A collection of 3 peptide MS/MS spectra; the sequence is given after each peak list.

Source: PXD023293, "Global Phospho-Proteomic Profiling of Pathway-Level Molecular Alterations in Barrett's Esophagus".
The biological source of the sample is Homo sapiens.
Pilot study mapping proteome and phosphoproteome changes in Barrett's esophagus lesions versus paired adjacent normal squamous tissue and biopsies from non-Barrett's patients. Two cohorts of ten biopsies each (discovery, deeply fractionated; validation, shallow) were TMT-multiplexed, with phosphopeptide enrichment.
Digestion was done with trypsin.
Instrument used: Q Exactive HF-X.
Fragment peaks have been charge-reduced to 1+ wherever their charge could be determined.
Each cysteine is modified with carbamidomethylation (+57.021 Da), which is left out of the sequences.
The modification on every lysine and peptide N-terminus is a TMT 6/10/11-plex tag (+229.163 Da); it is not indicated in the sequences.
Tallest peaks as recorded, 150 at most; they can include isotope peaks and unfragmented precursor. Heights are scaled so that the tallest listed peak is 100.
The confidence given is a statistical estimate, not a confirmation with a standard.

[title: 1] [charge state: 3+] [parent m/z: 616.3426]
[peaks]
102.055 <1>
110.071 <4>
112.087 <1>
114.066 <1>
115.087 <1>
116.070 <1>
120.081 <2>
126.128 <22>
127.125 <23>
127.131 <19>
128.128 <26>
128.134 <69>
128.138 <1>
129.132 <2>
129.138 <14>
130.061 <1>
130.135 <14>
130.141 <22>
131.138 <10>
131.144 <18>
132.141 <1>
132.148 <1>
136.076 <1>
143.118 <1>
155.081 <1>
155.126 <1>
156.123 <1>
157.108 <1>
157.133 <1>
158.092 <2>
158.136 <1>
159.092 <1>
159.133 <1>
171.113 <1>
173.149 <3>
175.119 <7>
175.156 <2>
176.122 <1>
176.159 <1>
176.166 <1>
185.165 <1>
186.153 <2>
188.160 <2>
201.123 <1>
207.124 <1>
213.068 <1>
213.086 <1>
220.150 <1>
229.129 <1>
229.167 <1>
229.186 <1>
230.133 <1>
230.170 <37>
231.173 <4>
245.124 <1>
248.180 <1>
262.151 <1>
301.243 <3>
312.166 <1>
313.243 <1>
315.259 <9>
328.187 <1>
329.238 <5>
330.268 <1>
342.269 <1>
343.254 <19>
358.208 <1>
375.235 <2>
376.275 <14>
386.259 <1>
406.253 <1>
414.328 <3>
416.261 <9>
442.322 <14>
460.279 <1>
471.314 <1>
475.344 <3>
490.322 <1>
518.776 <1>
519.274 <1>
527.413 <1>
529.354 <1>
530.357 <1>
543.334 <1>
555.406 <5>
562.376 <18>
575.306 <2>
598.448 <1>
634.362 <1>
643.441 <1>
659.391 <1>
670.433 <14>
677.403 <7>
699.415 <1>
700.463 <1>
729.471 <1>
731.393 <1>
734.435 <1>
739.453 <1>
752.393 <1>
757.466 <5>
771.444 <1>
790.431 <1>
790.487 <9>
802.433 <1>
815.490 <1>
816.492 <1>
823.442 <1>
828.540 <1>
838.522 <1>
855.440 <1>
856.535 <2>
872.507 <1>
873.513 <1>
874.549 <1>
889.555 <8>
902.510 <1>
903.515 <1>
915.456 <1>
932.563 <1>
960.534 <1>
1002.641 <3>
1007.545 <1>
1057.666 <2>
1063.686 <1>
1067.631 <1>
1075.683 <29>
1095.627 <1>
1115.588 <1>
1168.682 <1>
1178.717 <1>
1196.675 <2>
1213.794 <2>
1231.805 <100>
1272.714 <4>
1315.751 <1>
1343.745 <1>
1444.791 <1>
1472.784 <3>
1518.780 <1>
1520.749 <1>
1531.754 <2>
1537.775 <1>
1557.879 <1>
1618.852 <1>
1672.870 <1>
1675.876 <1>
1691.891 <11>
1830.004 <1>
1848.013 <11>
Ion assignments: 128.134 tag reporter, 230.170 tag ion, 128.128 tag reporter, 127.125 tag reporter, 130.141 tag reporter, 126.128 tag reporter, 127.131 tag reporter, 131.144 tag reporter, 129.138 tag reporter, 130.135 tag reporter, 131.138 tag reporter, 175.119 y(1), 329.238 b(1), 231.173 tag ion iso1, 1272.714 y(8), 1472.784 b(8), 301.243 a(1), 129.132 tag reporter, 575.306 b(3), 1196.675 b(6), 375.235 y(3), 120.081 imm. F, 158.092 y(1)-NH3, 136.076 imm. Y, 1343.745 b(7), 1518.780 y(10), 1444.791 a(8), 1095.627 b(5), 112.087 imm. R-NH3, 102.055 imm. E, 1315.751 a(7), 932.563 b(4), 176.122 y(1) iso1, 245.124 y(2)-NH3, 1067.631 a(5), 132.148 tag reporter iso1, 128.138 tag reporter, 262.151 y(2), 132.141 tag reporter iso1, 752.393 y(6), 1168.682 a(6), 460.279 b(2), 358.208 y(3)-NH3, 915.456 y(7), 157.108 y(1)-H2O
Hits:
- VMDKYTFELSR | 0.90
Calculated monoisotopic mass: 1846.0065 Da; Mass error: -0.3 ppm; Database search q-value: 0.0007

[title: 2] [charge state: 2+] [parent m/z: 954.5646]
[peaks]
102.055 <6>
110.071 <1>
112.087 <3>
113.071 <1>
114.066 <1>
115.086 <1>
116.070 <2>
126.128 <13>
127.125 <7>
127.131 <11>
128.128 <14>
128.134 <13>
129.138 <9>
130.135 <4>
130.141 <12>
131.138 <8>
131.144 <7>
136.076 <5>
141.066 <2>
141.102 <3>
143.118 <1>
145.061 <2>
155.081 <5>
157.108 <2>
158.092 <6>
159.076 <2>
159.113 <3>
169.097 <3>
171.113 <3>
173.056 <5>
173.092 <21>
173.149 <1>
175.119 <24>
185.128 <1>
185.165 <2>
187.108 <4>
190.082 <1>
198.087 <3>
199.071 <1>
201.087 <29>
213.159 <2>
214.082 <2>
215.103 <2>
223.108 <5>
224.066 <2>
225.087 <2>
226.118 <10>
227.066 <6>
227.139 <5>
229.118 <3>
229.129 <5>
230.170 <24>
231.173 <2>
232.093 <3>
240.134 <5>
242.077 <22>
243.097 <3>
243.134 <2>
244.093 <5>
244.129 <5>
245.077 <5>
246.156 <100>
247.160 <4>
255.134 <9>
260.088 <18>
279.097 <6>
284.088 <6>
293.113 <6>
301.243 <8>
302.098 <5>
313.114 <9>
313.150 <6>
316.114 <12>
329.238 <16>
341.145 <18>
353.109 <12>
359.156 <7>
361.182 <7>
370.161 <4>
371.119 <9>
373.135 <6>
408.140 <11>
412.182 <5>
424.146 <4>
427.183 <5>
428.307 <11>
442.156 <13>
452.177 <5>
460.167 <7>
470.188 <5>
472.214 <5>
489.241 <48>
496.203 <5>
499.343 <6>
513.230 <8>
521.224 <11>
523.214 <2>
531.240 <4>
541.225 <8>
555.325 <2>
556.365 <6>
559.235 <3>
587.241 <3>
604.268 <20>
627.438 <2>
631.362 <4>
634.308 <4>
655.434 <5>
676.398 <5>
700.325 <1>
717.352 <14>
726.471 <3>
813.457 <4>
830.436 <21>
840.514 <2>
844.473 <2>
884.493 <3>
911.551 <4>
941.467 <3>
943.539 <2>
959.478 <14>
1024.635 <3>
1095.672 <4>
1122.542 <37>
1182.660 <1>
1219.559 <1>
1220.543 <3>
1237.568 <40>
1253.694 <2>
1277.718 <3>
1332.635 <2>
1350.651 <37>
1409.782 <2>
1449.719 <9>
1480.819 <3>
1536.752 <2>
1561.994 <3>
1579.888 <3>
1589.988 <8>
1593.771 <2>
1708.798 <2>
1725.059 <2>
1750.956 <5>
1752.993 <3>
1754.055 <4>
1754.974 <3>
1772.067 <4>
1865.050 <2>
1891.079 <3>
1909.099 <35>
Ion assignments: 230.170 tag ion, 329.238 b(1), 128.128 tag reporter, 126.128 tag reporter, 128.134 tag reporter, 130.141 tag reporter, 127.131 tag reporter, 428.307 b(2), 129.138 tag reporter, 131.138 tag reporter, 301.243 a(1), 1589.988 b(12), 131.144 tag reporter, 127.125 tag reporter, 556.365 b(4), 499.343 b(3), 655.434 b(5), 676.398 y(3), 136.076 imm. Y, 130.135 tag reporter, 813.457 y(4), 911.551 b(8), 1095.672 b(10), 884.493 y(5), 1024.635 b(9), 1579.888 y(13), 1561.994 a(12), 1480.819 y(12), 726.471 b(6), 840.514 b(7), 1253.694 y(9), 231.173 tag ion iso1, 1409.782 y(11), 627.438 a(5), 110.071 imm. H, 1182.660 y(8)
Hits:
- VVAGVANALAHKYH | 0.90
Calculated monoisotopic mass: 1907.1147 Da; Mass error: -0.0 ppm; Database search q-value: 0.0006

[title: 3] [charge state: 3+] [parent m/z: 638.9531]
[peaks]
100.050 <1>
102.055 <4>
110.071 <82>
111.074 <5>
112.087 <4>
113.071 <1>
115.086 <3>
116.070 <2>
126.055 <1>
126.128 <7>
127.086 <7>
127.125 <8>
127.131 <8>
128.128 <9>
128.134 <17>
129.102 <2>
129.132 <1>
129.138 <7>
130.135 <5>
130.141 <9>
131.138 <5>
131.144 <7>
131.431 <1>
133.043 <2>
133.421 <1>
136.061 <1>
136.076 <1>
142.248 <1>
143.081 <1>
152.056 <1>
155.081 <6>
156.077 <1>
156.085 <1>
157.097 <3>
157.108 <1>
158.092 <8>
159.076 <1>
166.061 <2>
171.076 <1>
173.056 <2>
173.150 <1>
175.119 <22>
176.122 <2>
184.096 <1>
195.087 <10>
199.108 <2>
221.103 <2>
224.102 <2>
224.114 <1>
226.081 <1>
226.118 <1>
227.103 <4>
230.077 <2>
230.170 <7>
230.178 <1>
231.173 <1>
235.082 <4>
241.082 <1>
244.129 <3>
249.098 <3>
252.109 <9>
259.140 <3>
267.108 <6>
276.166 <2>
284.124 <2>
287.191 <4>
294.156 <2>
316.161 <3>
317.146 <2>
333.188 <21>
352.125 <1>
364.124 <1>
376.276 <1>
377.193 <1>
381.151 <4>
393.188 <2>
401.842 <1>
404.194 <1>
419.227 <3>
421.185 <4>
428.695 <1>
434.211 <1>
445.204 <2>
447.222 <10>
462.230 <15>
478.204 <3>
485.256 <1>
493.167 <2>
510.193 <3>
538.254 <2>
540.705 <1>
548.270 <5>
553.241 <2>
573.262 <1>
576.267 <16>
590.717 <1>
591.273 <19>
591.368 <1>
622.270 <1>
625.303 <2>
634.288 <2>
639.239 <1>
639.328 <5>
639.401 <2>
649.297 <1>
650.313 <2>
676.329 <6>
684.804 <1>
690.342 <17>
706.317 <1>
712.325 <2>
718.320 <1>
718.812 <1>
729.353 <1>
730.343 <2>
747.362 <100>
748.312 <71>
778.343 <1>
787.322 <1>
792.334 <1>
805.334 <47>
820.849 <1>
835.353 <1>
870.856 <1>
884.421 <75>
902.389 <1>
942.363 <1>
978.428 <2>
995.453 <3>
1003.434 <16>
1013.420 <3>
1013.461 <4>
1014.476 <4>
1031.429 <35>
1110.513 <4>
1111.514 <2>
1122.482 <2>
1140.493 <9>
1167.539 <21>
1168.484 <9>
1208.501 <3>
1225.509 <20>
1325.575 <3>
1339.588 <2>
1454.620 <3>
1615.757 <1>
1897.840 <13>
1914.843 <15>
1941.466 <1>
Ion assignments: 747.362 y(7), 110.071 imm. H, 884.421 y(8), 748.312 b(5), 805.334 b(6), 1031.429 b(8), 175.119 y(1), 1167.539 y(11), 333.188 y(3), 1225.509 b(10), 591.273 y(5), 128.134 tag reporter, 690.342 y(6), 1003.434 a(8), 576.267 b(3), 462.230 y(4), 1914.843 precursor, 447.222 b(2), 195.087 int. HG, 128.128 tag reporter, 130.141 tag reporter, 1140.493 a(9), 1168.484 b(9), 127.131 tag reporter, 127.125 tag reporter, 158.092 y(1)-NH3, 131.144 tag reporter, 126.128 tag reporter, 230.170 tag ion, 129.138 tag reporter, 127.086 int. GP-CO, 155.081 int. GP, 267.108 int. EH, 131.138 tag reporter, 111.074 imm. H iso1, 130.135 tag reporter, 548.270 a(3), 421.185 int. GPEH, 102.055 imm. E, 112.087 imm. R-NH3, 287.191 b(1), 227.103 int. PE, 1013.461 y(9), 1110.513 y(10), 316.161 y(3)-NH3, 249.098 int. EH-H2O, 157.097 int. GV, 1013.420 b(8)-H2O, 259.140 y(2)-NH3, 995.453 y(9)-H2O, 419.227 a(2), 173.056 int. GD, 1111.514 y(10) iso1, 230.077 int. GDG, 276.166 y(2), 133.043 imm. C(cam), 284.124 int. GPE, 129.102 int. GV-CO, 199.108 int. PE-CO, 294.156 int. HGV, 1339.588 y(13), 445.204 y(4)-NH3, 730.343 y(7)-NH3, 176.122 y(1) iso1, 729.353 y(7)-H2O, 787.322 b(6)-H2O, 573.262 y(5)-H2O, 159.076 int. GT, 157.108 y(1)-H2O, 649.297 int. PEHGVE, 902.389 b(7), 156.085 int. GP iso1, 231.173 tag ion iso1, 129.132 tag reporter
Hits:
- GCEGDGPEHGVEEGTR | 0.99
Calculated monoisotopic mass: 1913.8377 Da; Mass error: -0.1 ppm; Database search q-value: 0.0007